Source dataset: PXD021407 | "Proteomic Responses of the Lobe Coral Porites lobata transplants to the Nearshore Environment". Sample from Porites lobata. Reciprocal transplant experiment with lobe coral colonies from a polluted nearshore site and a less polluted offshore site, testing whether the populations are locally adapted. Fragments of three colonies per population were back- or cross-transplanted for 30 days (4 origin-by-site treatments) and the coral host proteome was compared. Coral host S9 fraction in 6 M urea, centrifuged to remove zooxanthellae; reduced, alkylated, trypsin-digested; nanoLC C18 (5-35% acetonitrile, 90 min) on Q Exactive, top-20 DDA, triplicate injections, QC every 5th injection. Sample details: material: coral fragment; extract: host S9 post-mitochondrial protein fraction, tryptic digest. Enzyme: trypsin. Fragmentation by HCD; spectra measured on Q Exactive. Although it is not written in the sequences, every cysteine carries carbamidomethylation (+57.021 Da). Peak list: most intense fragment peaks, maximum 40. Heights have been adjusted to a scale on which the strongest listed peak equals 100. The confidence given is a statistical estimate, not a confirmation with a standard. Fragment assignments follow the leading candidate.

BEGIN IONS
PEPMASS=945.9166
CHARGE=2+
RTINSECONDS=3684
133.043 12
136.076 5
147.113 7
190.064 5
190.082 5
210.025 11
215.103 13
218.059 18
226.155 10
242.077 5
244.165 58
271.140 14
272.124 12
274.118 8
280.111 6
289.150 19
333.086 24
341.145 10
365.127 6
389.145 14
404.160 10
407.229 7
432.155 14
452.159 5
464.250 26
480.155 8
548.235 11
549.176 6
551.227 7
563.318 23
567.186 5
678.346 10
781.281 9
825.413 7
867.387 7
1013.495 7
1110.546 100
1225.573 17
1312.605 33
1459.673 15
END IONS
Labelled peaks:
- y1 +K, 147.113
- y2 +P, 244.165
- y3 +Y, 407.229
- y4 +G, 464.250
- y5 +V, 563.318
- y6 +D, 678.346
- y7 +F, 825.413
- y9 +ST, 1013.495
- y10 +P, 1110.546
- y11 +D, 1225.573
- y12 +S, 1312.605
- y13 +F, 1459.673
- b2 +VD, 215.103
- b3 +G, 272.124
- b4 +C, 432.155
- b7 +FSD, 781.281
- y2-18, 226.155
- a4, 404.160
- internal-GC-28, 190.064
- internal-GC, 218.059
- internal-DGC, 333.086
- internal-GCF, 365.127
- internal-GCFS, 452.159
- internal-DGCF, 480.155
- internal-PSTFD, 548.235
- C(cam) immonium, 133.043
- Y immonium, 136.076
Peptide: VDGCFSDPSTFDVGYPK, 99%
Share of listed intensity explained: 80%
Cleavages seen: 14 of 16
Observed mass: 1889.819 Da